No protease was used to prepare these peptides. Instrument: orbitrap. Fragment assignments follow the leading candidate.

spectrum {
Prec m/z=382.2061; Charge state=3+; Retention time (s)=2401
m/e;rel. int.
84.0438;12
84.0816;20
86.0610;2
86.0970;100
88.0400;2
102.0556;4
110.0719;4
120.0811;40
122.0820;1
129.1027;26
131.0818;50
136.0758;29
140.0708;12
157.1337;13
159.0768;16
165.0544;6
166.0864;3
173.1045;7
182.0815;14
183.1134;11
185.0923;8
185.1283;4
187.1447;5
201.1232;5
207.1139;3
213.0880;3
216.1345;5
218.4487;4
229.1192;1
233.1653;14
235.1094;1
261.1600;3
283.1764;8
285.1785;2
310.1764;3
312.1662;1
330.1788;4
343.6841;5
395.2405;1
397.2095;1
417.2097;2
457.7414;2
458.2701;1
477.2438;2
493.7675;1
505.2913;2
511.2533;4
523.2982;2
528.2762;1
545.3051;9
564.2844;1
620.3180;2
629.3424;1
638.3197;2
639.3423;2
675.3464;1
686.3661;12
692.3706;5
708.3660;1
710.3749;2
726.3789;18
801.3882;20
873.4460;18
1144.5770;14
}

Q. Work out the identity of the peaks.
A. y1 +Y (182.08), y2 +K (310.18), y3 +S (397.21), y4 +N (511.25), y5 +K (639.34), y6 +S (726.38), y7 +F (873.45), y8(2+) +I (493.77), b2 +SA (159.08), y6-H2O (708.37), a2 (131.08), int. AI-CO (157.13), int. AI (185.13), int. FS-CO (207.11), int. SK (216.13), int. IF-CO (233.17), int. FS (235.11), int. IF (261.16), int. SKN-H2O (312.17), int. SKN (330.18), int. SKNS (417.21), int. KNSK (458.27), int. FSKN (477.24), immonium K-NH3 (84.08), immonium L/I (86.10), immonium F (120.08), immonium Y (136.08)

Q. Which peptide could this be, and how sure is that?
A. SAIFSKNSKY [very high]

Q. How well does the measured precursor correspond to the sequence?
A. theoretical_mz=382.2048; error=+3.5 ppm.

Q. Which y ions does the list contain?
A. y1, y2, y3, y4, y5, y6, y7 and y8.